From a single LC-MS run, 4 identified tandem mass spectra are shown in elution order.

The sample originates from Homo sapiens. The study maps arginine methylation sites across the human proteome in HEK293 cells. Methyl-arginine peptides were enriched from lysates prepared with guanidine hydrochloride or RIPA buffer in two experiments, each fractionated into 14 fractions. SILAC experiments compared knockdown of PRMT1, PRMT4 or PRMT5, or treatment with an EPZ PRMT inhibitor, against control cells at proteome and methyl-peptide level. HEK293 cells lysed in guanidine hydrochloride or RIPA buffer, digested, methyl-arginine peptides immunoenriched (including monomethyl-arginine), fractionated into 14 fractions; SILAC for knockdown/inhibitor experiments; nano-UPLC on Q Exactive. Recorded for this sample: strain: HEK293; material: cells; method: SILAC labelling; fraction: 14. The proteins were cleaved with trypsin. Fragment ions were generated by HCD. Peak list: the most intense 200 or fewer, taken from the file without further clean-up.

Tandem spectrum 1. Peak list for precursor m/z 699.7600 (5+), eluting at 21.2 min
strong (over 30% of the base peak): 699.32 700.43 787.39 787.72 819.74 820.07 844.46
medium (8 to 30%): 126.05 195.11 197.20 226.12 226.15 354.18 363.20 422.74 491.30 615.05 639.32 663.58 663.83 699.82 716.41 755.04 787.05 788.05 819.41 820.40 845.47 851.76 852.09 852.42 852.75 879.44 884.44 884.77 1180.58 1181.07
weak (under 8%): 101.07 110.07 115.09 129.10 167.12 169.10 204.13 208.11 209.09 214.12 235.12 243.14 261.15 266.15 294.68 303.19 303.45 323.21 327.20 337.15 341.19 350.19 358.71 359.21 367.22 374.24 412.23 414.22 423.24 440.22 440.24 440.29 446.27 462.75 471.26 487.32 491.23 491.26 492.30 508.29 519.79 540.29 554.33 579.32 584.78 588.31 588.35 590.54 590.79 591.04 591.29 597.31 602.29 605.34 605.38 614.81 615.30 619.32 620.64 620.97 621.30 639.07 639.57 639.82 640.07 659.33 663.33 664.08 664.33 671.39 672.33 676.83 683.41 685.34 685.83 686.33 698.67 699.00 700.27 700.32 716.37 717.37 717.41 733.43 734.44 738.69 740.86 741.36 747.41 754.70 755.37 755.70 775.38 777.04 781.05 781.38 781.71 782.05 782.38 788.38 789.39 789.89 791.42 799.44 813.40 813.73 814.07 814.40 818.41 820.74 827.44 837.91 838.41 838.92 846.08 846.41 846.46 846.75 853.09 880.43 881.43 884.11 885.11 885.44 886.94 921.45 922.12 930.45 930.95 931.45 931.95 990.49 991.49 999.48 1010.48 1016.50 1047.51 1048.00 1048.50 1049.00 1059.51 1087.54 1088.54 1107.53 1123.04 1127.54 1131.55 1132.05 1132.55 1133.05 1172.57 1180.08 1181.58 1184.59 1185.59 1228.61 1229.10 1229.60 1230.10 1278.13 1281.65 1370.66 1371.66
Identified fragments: y2+ +GK 204.13, y3+ +H 341.19, y4+ +A 412.23, y5+ +Q 540.29, y8+ +PQN 879.44, y8++ 440.22, y9+ +H 1016.50, y12++ +PQQ 685.34, y16++ 930.45, y16+++ 620.64, y18++ +PH 1047.51, y20++ +PA 1131.55, y20+++ 754.70, y21++ +P 1180.08, y21+++ 787.05, y22++ +P 1228.61, y22+++ 819.41, y23+++ +P 851.76, y24+++ +P 884.11, b2+ +KP 226.15, b3+ +P 323.21, b5+ +PA 491.30, b6+ +P 588.35, b6++ 294.68, b7+ +Q 716.41, b7++ 358.71, b8+ +Q 844.46, b8++ 422.74, b9++ +P 471.26, b10++ +P 519.79, y1-H2O+ 129.10, y9-NH3+ 999.48, y10-NH3+ 1127.54, y12-NH3++ 676.83, y20-NH3++ 1123.04, b7-NH3++ 350.19, b8-NH3+ 827.44, b8-NH3++ 414.22, b9-NH3++ 462.75, internal-PPA 266.15, internal-PQQ 354.18, internal-PPPA 363.20, internal-HPQQ 491.23, internal-PPAPQ 491.26, internal-PPPAPQ 588.31, internal-PPPAPH 597.31, internal-PPAPQQ 619.32, imm. Q 101.07, imm. H 110.07, b7++ 13C 359.21, b8++ 13C 423.24, b5+ 13C 492.30, y16+++ 13C 620.97, y16+++ 13C2 621.30, b7+ 13C 717.41, y20+++ 13C 755.04, y20+++ 13C2 755.37, y20+++ 13C3 755.70, y21+++ 13C 787.39, y21+++ 13C2 787.72, y21+++ 13C3 788.05, y22+++ 13C 819.74, y22+++ 13C2 820.07, y22+++ 13C3 820.40, b8+ 13C 845.47, b8+ 13C2 846.46, y23+++ 13C 852.09, y23+++ 13C2 852.42, y23+++ 13C3 852.75, y24+++ 13C 884.44, y24+++ 13C2 884.77, y24+++ 13C3 885.11, y16++ 13C 930.95, y16++ 13C2 931.45, y16++ 13C3 931.95, y18++ 13C 1048.00, y18++ 13C2 1048.50, y18++ 13C3 1049.00, y20++ 13C 1132.05, y20++ 13C2 1132.55, y20++ 13C3 1133.05, y21++ 13C 1180.58, y21++ 13C2 1181.07, y21++ 13C3 1181.58, y22++ 13C 1229.10, y22++ 13C2 1229.60, y22++ 13C3 1230.10
Peptide matches: {"KPPPAPQQPPPPPAPHPQQHPQQHPQNQAHGK picked at isotope +1": 0.90}
Modified residues: none | Chemical formula: C156H233N51O42

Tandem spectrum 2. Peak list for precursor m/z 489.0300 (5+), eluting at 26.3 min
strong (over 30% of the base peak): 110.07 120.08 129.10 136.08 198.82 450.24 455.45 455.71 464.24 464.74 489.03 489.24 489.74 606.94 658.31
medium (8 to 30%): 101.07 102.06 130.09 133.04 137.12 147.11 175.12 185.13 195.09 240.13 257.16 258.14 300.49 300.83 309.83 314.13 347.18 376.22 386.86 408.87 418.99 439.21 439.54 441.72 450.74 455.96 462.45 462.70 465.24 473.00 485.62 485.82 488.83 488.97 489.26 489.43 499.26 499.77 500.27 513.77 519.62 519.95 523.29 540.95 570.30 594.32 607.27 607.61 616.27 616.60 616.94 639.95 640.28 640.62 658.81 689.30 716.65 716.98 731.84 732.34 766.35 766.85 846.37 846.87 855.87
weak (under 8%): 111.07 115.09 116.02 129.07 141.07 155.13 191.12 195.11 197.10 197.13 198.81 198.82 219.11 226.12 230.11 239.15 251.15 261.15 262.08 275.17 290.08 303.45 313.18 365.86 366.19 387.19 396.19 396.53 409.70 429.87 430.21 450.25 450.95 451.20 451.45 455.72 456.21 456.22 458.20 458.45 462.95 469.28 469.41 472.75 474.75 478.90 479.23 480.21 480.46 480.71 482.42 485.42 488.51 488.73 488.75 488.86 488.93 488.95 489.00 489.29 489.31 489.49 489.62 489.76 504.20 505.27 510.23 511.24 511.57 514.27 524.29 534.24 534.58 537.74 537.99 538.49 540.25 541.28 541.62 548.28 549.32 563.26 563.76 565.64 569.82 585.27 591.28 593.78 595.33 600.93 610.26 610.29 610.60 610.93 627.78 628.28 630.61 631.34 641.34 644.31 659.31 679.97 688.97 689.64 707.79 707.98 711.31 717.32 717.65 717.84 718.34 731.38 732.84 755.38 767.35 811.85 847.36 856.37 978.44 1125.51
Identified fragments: y1+ +K 147.11, y2+ +Q 275.17, y3+ +T 376.22, y4+ +F 523.29, y5+ +A 594.32, y6+ +H 731.38, y8+ +C[+57.0215]S 978.44, y9+ +F 1125.51, y9++ 563.26, y10++ +E 627.78, y11++ +C[+57.0215] 707.79, b5++ 347.18, b7++ +PH 464.24, b7+++ 309.83, b8++ +V 513.77, b9++ +C[+57.0215] 593.78, b9+++ 396.19, b10++ +E 658.31, b10+++ 439.21, b11++ +F 731.84, b12++ +C[+57.0215] 811.85, b14+++ +SH 616.27, b15+++ +A 639.95, b16+++ +F 688.97, y1-H2O+ 129.10, y1-NH3+ 130.09, y2-H2O+ 257.16, y2-NH3+ 258.14, y4-H2O+ 505.27, b7-NH3++ 455.72, b9-NH3++ 585.27, b13-H2O++ 846.37, parent-NH3^5 485.42, parent^5 488.83, imm. Q 101.07, imm. E 102.06, imm. H 110.07, imm. F 120.08, imm. C(cam) 133.04, imm. H 13C 111.07, b9+++ 13C 396.53, b10+++ 13C 439.54, b7-NH3++ 13C 456.22, b7++ 13C 464.74, b7++ 13C2 465.24, parent-NH3^5 13C 485.62, parent-NH3^5 13C2 485.82, b8++ 13C 514.27, y4+ 13C 524.29, y9++ 13C 563.76, y5+ 13C 595.33, b14+++ 13C 616.60, b14+++ 13C2 616.94, y10++ 13C 628.28, b15+++ 13C 640.28, b15+++ 13C2 640.62, b10++ 13C 658.81, b10++ 13C2 659.31, b16+++ 13C 689.30, b16+++ 13C2 689.64, b11++ 13C 732.34, b11++ 13C2 732.84, b13-H2O++ 13C 846.87, b13-H2O++ 13C2 847.36
Peptide matches: {"HRNERPHVC[+57.0215]EFC[+57.0215]SHAFTQK picked at isotope +1": 0.90}
Modified residues: carbamidomethylation on C9 and carbamidomethylation on C12 | Chemical formula: C103H154N36O30S2

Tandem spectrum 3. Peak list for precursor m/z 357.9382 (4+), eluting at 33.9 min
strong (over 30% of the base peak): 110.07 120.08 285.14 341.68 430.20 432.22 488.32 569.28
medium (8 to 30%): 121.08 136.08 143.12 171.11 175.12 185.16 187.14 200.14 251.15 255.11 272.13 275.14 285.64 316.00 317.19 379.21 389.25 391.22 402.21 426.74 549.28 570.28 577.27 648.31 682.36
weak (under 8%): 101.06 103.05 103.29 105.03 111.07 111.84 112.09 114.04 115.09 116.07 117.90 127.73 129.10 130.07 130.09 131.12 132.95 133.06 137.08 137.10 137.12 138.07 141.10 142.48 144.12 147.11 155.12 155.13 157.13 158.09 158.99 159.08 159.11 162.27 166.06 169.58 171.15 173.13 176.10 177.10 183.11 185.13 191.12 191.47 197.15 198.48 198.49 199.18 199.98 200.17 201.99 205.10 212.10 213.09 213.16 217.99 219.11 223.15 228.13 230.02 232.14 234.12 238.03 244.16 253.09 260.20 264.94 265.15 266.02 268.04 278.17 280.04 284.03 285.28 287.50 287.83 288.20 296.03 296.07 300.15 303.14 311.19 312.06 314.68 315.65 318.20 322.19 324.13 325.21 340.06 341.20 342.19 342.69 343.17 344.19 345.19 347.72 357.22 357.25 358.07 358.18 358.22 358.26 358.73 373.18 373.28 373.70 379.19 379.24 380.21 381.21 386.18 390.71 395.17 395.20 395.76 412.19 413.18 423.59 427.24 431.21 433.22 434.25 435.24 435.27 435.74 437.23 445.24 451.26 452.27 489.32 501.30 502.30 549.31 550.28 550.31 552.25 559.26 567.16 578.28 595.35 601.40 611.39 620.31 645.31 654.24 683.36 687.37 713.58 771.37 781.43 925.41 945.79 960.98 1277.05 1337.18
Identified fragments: y1+ +R 175.12, y3+ +AA 317.19, y4+ +D 432.22, y5+ +H 569.28, y5++ 285.14, y6+ +I 682.36, y6++ 341.68, y7+ +V 781.43, y7++ 391.22, y8++ +A 426.74, b2+ +DR 272.13, b3+ +T 373.18, b4+ +G 430.20, b5+ +F 577.27, b6+ +A 648.31, b11+++ 395.20, y1-NH3+ 158.09, y5-NH3+ 552.25, b2-NH3+ 255.11, b4-H2O+ 412.19, b4-NH3+ 413.18, b5-H2O+ 559.26, b6-H2O++ 315.65, a3+ 345.19, a4+ 402.21, a5+ 549.28, a6+ 620.31, internal-AV-CO 143.12, internal-TG 159.08, internal-AV 171.11, internal-GF-CO 177.10, internal-VI-CO 185.16, internal-FA-CO 191.12, internal-GF 205.10, internal-VI 213.16, internal-FA 219.11, internal-IH-CO 223.15, internal-IH 251.15, internal-HD 253.09, internal-HDA 324.13, internal-HDAA 395.17, imm. H 110.07, imm. R-NH3 112.09, imm. F 120.08, imm. H 13C 111.07, imm. F 13C 121.08, internal-AV-CO 13C 144.12, y5++ 13C 285.64, y3+ 13C 318.20, y6++ 13C 342.19, y6++ 13C2 342.69, y8++ 13C 427.24, b4+ 13C 431.21, y4+ 13C 433.22, a5+ 13C 550.28, y5+ 13C 570.28, b5+ 13C 578.28, y6+ 13C 683.36
Peptide matches: {"DRTGFAVIHDAAR": 0.99}
Modified residues: none | Chemical formula: C61H97N21O19 | Precursor error: -2.3 ppm

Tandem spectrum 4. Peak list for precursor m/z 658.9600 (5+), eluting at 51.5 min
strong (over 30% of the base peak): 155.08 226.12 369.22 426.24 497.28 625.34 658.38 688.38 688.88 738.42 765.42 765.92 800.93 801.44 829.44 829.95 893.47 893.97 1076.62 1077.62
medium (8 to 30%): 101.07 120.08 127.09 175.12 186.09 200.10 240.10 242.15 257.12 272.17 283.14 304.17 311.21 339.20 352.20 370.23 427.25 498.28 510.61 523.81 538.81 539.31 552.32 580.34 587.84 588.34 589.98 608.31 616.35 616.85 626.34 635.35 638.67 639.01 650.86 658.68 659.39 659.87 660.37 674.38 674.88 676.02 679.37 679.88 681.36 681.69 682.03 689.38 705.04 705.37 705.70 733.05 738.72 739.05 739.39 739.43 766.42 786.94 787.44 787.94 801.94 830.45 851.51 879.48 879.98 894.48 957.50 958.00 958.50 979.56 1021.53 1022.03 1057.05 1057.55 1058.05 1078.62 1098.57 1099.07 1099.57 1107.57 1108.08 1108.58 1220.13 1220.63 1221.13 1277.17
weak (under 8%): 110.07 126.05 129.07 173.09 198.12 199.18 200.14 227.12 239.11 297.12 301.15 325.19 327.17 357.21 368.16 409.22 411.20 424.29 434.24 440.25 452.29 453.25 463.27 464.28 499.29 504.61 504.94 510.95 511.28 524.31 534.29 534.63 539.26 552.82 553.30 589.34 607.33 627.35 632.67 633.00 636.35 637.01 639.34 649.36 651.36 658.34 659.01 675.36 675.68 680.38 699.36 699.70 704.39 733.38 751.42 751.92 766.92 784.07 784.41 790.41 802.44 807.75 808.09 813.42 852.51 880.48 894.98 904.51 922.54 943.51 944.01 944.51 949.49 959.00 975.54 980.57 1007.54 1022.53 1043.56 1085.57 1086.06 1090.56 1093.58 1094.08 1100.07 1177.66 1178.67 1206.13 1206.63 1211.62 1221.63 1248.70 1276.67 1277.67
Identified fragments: y1+ +R 175.12, y2+ +P 272.17, y3+ +P 369.22, y4+ +G 426.24, y5+ +A 497.28, y6+ +Q 625.34, y7+ +L 738.42, y8+ +L 851.51, y9+ +A 922.54, y10+ +G 979.56, y11+ +P 1076.62, y11++ 538.81, y12+ +T 1177.66, y12++ 589.34, y13+ +A 1248.70, b8++ 523.81, b9++ +G 552.32, b10++ +A 587.84, b11++ +G 616.35, b12+++ +S 440.25, b13++ +G 688.38, b15++ +PG 765.42, b15+++ 510.61, b16++ +A 800.93, b16+++ 534.29, b17++ +G 829.44, b17+++ 553.30, b18++ +Q 893.47, b19++ +Q 957.50, b19+++ 638.67, b20++ +Q 1021.53, b20+++ 681.36, b21++ +A 1057.05, b21+++ 705.04, b22++ +T 1107.57, b22+++ 738.72, b25++ +PGA 1220.13, b26++ +L 1276.67, y3-NH3+ 352.20, y4-NH3+ 409.22, y6-NH3+ 608.31, y20-NH3++ 949.49, b12-H2O++ 650.86, b13-H2O++ 679.37, b22-H2O++ 1098.57, b22-NH3++ 1099.07, b25-NH3++ 1211.62, internal-GP-CO 127.09, internal-GA 129.07, internal-GP 155.08, internal-AT 173.09, internal-GQ 186.09, internal-QA 200.10, internal-PGA 226.12, internal-LQ 242.15, internal-QQ 257.12, internal-GPGA 283.14, internal-QAT 301.15, internal-ATPG 327.17, internal-PGAL 339.20, internal-PGAGQ 411.20, internal-PGALL 452.29, internal-PGAGQQ 539.26, internal-PGALLQ 580.34, imm. Q 101.07, imm. H 110.07, internal-PGA 13C 227.12, y3+ 13C 370.23, y4+ 13C 427.25, y5+ 13C 498.28, y5+ 13C2 499.29, b15+++ 13C 510.95, b15+++ 13C2 511.28, b8++ 13C 524.31, b16+++ 13C 534.63, y11++ 13C 539.31, b9++ 13C 552.82, b10++ 13C 588.34, b11++ 13C 616.85, y6+ 13C 626.34, y6+ 13C2 627.35, b19+++ 13C 639.01, b19+++ 13C2 639.34, b12-H2O++ 13C 651.36, b13-H2O++ 13C 679.88, b13-H2O++ 13C2 680.38, b20+++ 13C 681.69, b20+++ 13C2 682.03, b13++ 13C 688.88, b13++ 13C2 689.38, b21+++ 13C 705.37, b21+++ 13C2 705.70, b22+++ 13C 739.05, b22+++ 13C2 739.39, b15++ 13C 765.92, b15++ 13C2 766.42, b15++ 13C3 766.92, b16++ 13C 801.44, b16++ 13C2 801.94, b16++ 13C3 802.44, b17++ 13C 829.95, b17++ 13C2 830.45, y8+ 13C 852.51, b18++ 13C 893.97, b18++ 13C2 894.48, b18++ 13C3 894.98, b19++ 13C 958.00, b19++ 13C2 958.50, b19++ 13C3 959.00, y10+ 13C 980.57, b20++ 13C 1022.03, b20++ 13C2 1022.53, b21++ 13C 1057.55, b21++ 13C2 1058.05, y11+ 13C 1077.62, y11+ 13C2 1078.62, b22-NH3++ 13C 1099.57, b22-NH3++ 13C2 1100.07, b22++ 13C 1108.08, b22++ 13C2 1108.58, y12+ 13C 1178.67, b25++ 13C 1220.63, b25++ 13C2 1221.13, b25++ 13C3 1221.63, b26++ 13C 1277.17, b26++ 13C2 1277.67
Peptide matches: {"RQRHELLLGAGSGPGAGQQQATPGALLQAGPPR picked at isotope +1": 0.90}
Modified residues: none | Chemical formula: C140H233N49O43